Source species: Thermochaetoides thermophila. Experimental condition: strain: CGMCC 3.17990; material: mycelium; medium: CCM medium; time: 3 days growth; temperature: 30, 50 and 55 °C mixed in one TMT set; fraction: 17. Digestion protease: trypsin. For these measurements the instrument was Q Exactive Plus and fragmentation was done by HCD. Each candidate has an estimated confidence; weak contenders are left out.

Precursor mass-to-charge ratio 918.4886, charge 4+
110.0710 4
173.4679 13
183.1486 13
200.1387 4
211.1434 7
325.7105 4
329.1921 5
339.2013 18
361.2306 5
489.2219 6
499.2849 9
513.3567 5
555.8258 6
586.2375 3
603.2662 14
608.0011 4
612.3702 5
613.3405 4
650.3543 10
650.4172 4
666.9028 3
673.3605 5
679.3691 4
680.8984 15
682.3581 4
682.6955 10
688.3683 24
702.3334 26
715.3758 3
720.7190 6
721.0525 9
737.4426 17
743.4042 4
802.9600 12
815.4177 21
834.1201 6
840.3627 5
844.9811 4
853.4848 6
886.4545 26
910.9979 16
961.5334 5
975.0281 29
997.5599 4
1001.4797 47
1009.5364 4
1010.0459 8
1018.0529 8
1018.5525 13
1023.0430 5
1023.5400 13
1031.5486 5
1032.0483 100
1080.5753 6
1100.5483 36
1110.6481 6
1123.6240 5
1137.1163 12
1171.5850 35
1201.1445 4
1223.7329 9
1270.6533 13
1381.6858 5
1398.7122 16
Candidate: (+229.16)-IVAHAFEIIHLMTDQNPIQVAVDAIVNC(+57.02)GPR, near certain
Formula: C160[13C]4H265N44[15N]O46S2
Calculated monoisotopic mass: 3669.9326 Da
Matched intensity: 85%
Bond coverage: 25 of 30
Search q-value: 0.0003
Protein: 40S ribosomal protein s5-like protein (CTHT_0015350, G0S1Z0)
Species: Chaetomium thermophilum
Order not fixed by the main ion series: I1-A3, F6-E7, G29-R31
Assignments:
ion	m/z
y3	329.1921
y4	489.2219
y5	603.2662
y6	702.3334
y7	815.4177
y8	886.4545
y9	1001.4797
y10	1100.5483
y11	1171.5850
y12	1270.6533
y13	1398.7122
b3	513.3567
b4	650.4172
b4^2	325.7105
b5^2	361.2306
b7	997.5599
b7^2	499.2849
b8	1110.6481
b8^2	555.8258
b9	1223.7329
b9^2	612.3702
b10^2	680.8984
b11^2	737.4426
b12^2	802.9600
b13^2	853.4848
b14^2	910.9979
b15^2	975.0281
b15^3	650.3543
b16^2	1032.0483
b16^3	688.3683
b17^2	1080.5753
b17^3	720.7190
b18^2	1137.1163
b19^2	1201.1445
b20^3	834.1201
y5-NH3	586.2375
y13-NH3	1381.6858
b16-H2O^2	1023.0430
b16-NH3^2	1023.5400
internal-PI-CO	183.1486
internal-PI	211.1434
internal-PIQ	339.2013
imm H	110.0710
b17^3 13C	721.0525